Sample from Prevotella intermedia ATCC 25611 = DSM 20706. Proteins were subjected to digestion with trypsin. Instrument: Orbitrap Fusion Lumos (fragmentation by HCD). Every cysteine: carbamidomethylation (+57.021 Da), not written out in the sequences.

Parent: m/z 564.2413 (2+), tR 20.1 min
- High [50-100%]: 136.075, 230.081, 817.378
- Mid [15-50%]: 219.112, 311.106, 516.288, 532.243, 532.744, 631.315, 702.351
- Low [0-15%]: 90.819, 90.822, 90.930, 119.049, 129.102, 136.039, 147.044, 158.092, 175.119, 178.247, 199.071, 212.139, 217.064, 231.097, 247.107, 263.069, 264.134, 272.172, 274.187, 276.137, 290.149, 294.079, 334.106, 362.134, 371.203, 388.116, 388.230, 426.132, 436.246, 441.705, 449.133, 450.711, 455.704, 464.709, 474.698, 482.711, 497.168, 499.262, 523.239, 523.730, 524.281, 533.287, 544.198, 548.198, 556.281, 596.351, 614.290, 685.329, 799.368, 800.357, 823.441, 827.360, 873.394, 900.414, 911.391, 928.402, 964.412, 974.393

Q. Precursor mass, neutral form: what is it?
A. Result 1126.468 Da; calc: (m/z − 1.00728) × 2.

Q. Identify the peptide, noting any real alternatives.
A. YM[+15.9949]DADQNVR
ID confidence: confident

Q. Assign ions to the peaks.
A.
- immonium Y, 136.075
- y1-NH3+, 158.092
- y1+, 175.119
- b2-CH4SO+, 247.107
- int M[+15.9949]D, 263.069
- y2+, 274.187
- b2+, 311.106
- int M[+15.9949]DA, 334.106
- b3-CH4SO+, 362.134
- y3-NH3+, 371.203
- y3+, 388.230
- b3+, 426.132
- int M[+15.9949]DAD, 449.133
- y8-CH4SO++, 450.711
- y8++, 482.711
- b4+, 497.168
- y4-NH3+, 499.262
- y4+, 516.288
- parent-CH4SO++, 532.243
- parent-CH4SO++ iso1, 532.744
- b5-CH4SO+, 548.198
- y5-NH3+, 614.290
- y5+, 631.315
- y6-NH3+, 685.329
- y6+, 702.351
- y7-H2O+, 799.368
- y7-NH3+, 800.357
- y7+, 817.378
- y8-CH4SO+, 900.414
- y8+, 964.412